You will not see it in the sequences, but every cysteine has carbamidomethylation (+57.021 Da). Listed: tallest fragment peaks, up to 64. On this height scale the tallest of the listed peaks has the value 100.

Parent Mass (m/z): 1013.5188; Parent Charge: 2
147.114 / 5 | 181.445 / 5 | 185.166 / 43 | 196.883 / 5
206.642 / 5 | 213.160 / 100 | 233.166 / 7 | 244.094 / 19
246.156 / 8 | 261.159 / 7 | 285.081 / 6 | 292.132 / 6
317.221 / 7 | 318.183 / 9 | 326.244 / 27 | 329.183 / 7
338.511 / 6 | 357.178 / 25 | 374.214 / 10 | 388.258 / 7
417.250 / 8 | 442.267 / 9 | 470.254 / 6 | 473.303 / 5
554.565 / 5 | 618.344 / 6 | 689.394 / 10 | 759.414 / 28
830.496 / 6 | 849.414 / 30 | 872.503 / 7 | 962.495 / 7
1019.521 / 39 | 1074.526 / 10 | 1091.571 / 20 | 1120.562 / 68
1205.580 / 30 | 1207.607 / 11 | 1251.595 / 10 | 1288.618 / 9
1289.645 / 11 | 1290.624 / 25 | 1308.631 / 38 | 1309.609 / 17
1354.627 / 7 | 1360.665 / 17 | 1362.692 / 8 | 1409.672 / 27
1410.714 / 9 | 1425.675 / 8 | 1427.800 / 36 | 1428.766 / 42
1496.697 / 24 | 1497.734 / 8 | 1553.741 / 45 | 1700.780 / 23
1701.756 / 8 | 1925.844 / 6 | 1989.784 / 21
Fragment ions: y1 = 147.114, a2 = 185.166, b2 = 213.160, int(IF-CO) = 233.166, int(IF) = 261.159, int(FGS) = 292.132, y3 = 317.221, int(IFG) = 318.183, b3 = 326.244, y4 = 388.258, int(VIFG) = 417.250, b4 = 473.303, y6 = 618.344, y7 = 689.394, y8 = 849.414, y9 = 962.495, y10 = 1019.521, y11 = 1120.562, y12 = 1251.595, y13-H2O = 1290.624, y13 = 1308.631, y14 = 1409.672, y15 = 1496.697, y16 = 1553.741, y17 = 1700.780
Proposed peptide: IVIFGSTGMTGLCATEAAVK
Match confidence: high
PTMs: only the fixed ones | Calculated mass: 2025.0275 Da | Mass error: -2.2 ppm | Share of listed intensity explained: 57% | Bonds covered: 16 of 19 | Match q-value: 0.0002 | Protein match: Flavin reductase (NADPH) (LOC113504959, A0A7E5WRL5) | Residues: 4-23 | Taxon: Trichoplusia ni | Measured neutral mass: 2025.023 Da | Order not shown by the fragments: I1-V2, T15-E16, A18-V19

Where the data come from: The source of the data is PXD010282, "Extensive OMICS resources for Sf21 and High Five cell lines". Species listed for the study: Spodoptera frugiperda and Trichoplusia ni. Conditions of this sample: strain: High Five; material: cells; extract: tryptic peptides, high pH reversed-phase prefractionated; method: MaxQuant Andromeda peak list, HCD FTMS. The peptides result from digestion with trypsin. Where isotope peaks gave a fragment's charge, it was converted to its singly charged m/z.